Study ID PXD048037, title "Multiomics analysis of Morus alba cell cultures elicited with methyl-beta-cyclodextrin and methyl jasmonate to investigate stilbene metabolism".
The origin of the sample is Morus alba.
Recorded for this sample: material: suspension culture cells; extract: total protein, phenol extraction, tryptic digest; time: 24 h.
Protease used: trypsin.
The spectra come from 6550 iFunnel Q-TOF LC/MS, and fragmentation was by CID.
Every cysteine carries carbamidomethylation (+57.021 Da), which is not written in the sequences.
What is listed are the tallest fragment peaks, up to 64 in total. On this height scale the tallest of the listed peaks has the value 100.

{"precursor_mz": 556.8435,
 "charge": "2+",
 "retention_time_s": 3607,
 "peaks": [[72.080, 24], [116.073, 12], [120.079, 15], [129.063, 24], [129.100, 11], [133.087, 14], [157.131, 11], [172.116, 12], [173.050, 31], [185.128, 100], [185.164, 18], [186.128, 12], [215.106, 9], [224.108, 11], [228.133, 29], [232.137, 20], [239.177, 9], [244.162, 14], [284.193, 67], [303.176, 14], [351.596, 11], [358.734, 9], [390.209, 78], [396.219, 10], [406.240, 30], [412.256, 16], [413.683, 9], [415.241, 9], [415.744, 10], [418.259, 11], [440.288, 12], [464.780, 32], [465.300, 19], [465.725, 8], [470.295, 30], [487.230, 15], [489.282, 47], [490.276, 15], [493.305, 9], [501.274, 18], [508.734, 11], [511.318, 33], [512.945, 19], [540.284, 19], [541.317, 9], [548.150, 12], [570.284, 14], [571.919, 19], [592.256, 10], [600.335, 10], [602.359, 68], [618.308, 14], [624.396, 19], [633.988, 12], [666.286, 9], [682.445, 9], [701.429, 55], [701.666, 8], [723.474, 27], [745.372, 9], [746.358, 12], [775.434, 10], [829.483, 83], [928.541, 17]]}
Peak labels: y2 at 232.137, y3 at 303.176, y4 at 390.209, y5 at 489.282, y6 at 602.359, y7 at 701.429, y8 at 829.483, y8^2 at 415.241, y9 at 928.541, y9^2 at 464.780, b2 at 185.128, b3 at 284.193, b4 at 412.256, b5 at 511.318, b6 at 624.396, b7 at 723.474, y8-H2O^2 at 406.240, b5-H2O at 493.305, a2 at 157.131, VQ internal at 228.133, LVQV internal at 440.288, imm V at 72.080
Best match: ALVQVLVSAGR, 99%
Calculated mass: 1111.6713 Da
Error: +1.0 ppm
Bonds covered: 8 of 10
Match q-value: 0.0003
Observed mass: 1111.672 Da
Order not fixed by the main ion series: A1-L2, G10-R11